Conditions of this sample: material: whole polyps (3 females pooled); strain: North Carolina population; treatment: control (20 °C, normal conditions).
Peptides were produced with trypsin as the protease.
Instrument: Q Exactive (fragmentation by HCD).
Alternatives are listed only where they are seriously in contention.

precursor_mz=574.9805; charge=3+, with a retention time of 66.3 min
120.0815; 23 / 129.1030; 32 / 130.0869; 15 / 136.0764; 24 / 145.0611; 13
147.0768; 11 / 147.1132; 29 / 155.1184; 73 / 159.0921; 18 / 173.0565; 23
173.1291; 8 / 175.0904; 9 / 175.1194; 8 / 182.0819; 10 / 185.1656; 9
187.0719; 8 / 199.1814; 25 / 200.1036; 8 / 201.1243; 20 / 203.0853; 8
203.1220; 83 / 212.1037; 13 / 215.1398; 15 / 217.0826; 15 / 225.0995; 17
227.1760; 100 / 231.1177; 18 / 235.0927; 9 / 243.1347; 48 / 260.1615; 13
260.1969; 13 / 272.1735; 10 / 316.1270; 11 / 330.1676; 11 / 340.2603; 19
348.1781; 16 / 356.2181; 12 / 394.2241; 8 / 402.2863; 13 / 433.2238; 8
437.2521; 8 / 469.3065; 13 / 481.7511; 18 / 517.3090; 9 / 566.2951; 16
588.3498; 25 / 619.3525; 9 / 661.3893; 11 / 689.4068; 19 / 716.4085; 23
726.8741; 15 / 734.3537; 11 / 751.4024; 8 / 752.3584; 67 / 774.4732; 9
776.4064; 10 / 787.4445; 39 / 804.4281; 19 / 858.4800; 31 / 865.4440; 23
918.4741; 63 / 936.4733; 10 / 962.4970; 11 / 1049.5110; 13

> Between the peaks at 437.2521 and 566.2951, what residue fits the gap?
Observed difference: 129.0430. Matching residue: glutamate (E). Residue mass: 129.0426.

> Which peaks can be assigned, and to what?
147.1132 is y1 +K | 402.2863 is y3 +RV | 517.3090 is y4 +D | 588.3498 is y5 +A | 716.4085 is y6 +Q | 787.4445 is y7 +A | 394.2241 is y7 2+ | 858.4800 is y8 +A | 225.0995 is b2 +HS | 437.2521 is b4 +LV | 566.2951 is b5 +E | 752.3584 is b7 +AD | 865.4440 is b8 +I | 433.2238 is b8 2+ | 936.4733 is b9 +A | 129.1030 is y1-H2O | 130.0869 is y1-NH3 | 734.3537 is b7-H2O | 918.4741 is b9-H2O

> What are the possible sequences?
HSLVEADIAAQADRVK
Estimated probability: 99%
Other candidates: -

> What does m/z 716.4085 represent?
m/z 716.4085 is identified as y6, representing the last 6 residues (QADRVK), charge 1+.

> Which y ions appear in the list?
y1, y3, y4, y5, y6, y7 and y8.